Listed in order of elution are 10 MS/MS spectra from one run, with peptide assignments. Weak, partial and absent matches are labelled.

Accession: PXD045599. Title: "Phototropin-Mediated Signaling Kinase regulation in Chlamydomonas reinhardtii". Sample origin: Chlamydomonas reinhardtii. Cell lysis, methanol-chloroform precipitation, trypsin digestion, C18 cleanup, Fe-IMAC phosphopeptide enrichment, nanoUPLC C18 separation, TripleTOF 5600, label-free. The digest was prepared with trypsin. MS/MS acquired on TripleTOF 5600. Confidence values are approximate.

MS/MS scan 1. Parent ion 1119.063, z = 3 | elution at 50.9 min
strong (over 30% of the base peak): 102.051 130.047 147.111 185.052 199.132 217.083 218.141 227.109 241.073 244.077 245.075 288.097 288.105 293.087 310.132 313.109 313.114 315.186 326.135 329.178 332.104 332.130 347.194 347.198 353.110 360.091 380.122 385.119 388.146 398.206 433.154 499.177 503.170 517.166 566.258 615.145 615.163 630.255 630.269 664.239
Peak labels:
147.111: y1
288.105: b3-H3PO4
329.178: y3-H2O
347.194: y3
433.154: int(TTDD)
517.166: b5-H3PO4
615.145: b5
630.255: b6-H3PO4
Best candidate: M[+15.9949]GT[+79.9663]NDLPETTDDEEGDDDDDDDEDEEEAK
Reliability: 0.60
Other contenders: -
Neutral mass: 3354.167 Da

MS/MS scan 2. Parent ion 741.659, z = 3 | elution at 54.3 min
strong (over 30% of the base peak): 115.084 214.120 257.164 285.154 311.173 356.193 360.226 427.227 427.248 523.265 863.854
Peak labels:
214.120: b3
285.154: b4
356.193: b5
360.226: y4
427.227: b6
Best candidate: AAAAAAAGGGGGY[+79.9663]DSDEEVYAAAK
Reliability: 0.25
Other contenders: AAAAAAAGGGGGYDSDEEVY[+79.9663]AAAK (0.15); AAAAAAAGGGGGYDS[+79.9663]DEEVYAAAK (0.15)
Neutral mass: 2221.955 Da

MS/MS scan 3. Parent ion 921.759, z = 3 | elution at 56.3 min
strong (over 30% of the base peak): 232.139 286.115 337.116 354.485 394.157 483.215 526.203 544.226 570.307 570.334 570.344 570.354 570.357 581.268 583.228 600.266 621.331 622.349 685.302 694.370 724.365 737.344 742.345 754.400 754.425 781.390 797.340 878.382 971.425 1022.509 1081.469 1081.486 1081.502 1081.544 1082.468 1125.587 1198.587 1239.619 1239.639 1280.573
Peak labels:
232.139: y2
570.334: y5
737.344: y6
742.345: b11
971.425: b14
1081.469: b16-H2O
1239.619: y14-H3PO4
1280.573: y13
Best candidate: VGGGGGGGSGVGDGAGVGGGGGGGGSGLDS[+79.9663]PLQGR
Reliability: 0.55
Other contenders: -
Neutral mass: 2762.255 Da

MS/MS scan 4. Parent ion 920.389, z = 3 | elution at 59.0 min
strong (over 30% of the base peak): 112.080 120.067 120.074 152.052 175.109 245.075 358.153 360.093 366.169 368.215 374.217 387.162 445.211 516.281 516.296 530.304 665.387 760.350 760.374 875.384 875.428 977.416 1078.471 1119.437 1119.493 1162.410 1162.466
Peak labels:
374.217: y3
516.296: y5
760.350: y7
875.384: y8
1119.437: y10
1162.410: b10
Best candidate: KEDADDEDEDLFAM[+15.9949]DEDEDAAAQR
Reliability: 0.85
Other contenders: -
Molecular formula: C109H163N29O53S | Calculated mass: 2758.0672 Da | Backbone bonds with an ion: 6 of 23 | Neutral mass: 2758.145 Da

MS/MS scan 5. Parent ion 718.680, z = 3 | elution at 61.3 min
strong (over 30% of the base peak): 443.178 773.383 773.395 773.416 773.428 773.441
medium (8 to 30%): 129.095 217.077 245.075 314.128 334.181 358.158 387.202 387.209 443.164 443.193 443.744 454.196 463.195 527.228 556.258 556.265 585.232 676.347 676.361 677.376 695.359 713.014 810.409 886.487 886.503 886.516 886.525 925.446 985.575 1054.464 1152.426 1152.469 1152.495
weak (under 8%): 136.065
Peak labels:
387.209: y7^2+
443.744: y8^2+
454.196: b8-H2O^2+
463.195: b8^2+
585.232: b10^2+
676.347: y6
773.395: y7
886.487: y8
985.575: y9
1152.426: b10-NH3
Best candidate: QTSRAS[+79.9663]VDDEVLPTDEIAK
Reliability: 0.40
Other contenders: QTS[+79.9663]RASVDDEVLPTDEIAK (0.30); QT[+79.9663]SRASVDDEVLPTDEIAK (0.20)
Neutral mass: 2153.018 Da

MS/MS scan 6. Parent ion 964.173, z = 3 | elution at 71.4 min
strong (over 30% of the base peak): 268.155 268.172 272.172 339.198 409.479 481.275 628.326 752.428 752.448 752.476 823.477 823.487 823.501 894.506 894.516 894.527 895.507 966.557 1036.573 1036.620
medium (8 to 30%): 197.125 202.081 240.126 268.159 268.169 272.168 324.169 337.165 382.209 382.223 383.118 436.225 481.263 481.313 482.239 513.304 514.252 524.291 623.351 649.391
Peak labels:
202.081: b2
272.172: y2
752.448: y8
823.477: y9
894.516: y10
1036.573: y12
Best candidate: NST[+79.9663]PSRDTAPAAPVPVAAAAAAAPAAAAVPR
Reliability: 0.35
Other contenders: NSTPS[+79.9663]RDTAPAAPVPVAAAAAAAPAAAAVPR (0.15); NSTPSRDT[+79.9663]APAAPVPVAAAAAAAPAAAAVPR (0.10)
Neutral mass: 2889.497 Da

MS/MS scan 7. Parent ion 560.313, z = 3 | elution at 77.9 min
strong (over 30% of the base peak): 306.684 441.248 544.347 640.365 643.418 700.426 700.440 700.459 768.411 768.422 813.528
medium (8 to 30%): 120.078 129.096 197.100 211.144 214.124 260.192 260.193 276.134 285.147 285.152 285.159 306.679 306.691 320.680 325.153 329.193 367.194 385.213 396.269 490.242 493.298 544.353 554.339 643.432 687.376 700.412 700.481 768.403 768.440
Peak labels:
120.078: imm F
197.100: b2-NH3
260.193: y2
285.159: int(VGQ)
320.680: b6-H3PO4^2+
441.248: b8-H3PO4^2+
490.242: b8^2+
544.347: y5
640.365: b6-H3PO4
643.418: y6
700.440: y7
768.411: b7-H3PO4
813.528: y8
Best candidate: GRPLS[+79.9663]FQIGVGQVIK
Reliability: 0.90
Other contenders: -
Molecular formula: C73H124N21O22P | Calculated mass: 1677.8967 Da | Backbone bonds with an ion: 5 of 14 | Neutral mass: 1677.917 Da

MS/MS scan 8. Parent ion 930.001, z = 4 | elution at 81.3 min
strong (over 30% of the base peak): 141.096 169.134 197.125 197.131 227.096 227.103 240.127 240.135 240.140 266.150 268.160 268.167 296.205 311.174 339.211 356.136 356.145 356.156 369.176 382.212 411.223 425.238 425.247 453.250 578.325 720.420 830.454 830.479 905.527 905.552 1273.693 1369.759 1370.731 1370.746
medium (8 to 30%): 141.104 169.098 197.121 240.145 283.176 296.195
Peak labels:
141.104: a2
169.098: b2
240.135: b3
268.167: int(APV)
283.176: a4
296.195: int(PVV)
311.174: b4
356.145: int(PEE)
369.176: int(PAAE)
382.212: b5
411.223: int(PVVD)
425.238: int(PVVE)
578.325: b7
830.454: y8
1273.693: b14
1370.731: b15
Best candidate: APAAAPVVEVPAAEPVAAPAAAAPEEPVVDEGPSLESLK
Reliability: 0.60
Other contenders: -
Neutral mass: 3715.975 Da

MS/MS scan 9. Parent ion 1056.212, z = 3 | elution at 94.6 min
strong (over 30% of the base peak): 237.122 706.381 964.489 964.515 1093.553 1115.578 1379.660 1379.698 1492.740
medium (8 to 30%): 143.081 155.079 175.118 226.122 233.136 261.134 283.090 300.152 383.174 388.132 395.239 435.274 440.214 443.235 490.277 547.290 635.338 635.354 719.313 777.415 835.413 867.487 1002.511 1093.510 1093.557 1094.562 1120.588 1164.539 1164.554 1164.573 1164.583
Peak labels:
143.081: int(AA)
175.118: y1
237.122: b4-NH3^2+
435.274: y3
547.290: y4-NH3
635.354: y5
706.381: y6
964.489: y8
1093.510: y9
1093.553: b21-NH3^2+
1115.578: b10
1164.554: y10
1379.660: y13
1492.740: y14
Best candidate: FVKDPQTEGIIM[+15.9949]IGEIGGTAEEEAAEFIR
Reliability: 0.90
Other contenders: -
Molecular formula: C139H220N34O48S | Calculated mass: 3165.5540 Da | Backbone bonds with an ion: 10 of 28 | Neutral mass: 3165.614 Da

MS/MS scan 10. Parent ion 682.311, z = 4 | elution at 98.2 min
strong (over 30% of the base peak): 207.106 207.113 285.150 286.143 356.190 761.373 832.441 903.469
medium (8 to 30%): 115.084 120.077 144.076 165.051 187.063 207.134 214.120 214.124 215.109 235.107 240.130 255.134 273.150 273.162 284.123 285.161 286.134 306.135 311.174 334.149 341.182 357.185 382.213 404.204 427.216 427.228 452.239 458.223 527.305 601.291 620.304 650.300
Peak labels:
207.113: a2
235.107: b2
273.150: y3-H3PO4
601.291: b6-H2O
761.373: b8
903.469: b10
Best candidate: SFADVVAAAAAAAAAAT[+79.9663]GDRTSNSGAGS[+79.9663]K
Reliability: 0.10
Other contenders: SFADVVAAAAAAAAAATGDRTS[+79.9663]NSGAGS[+79.9663]K (0.10); SFADVVAAAAAAAAAATGDRTSNS[+79.9663]GAGS[+79.9663]K (0.05); S[+79.9663]FADVVAAAAAAAAAATGDRTSNSGAGS[+79.9663]K (0.05)
Neutral mass: 2725.215 Da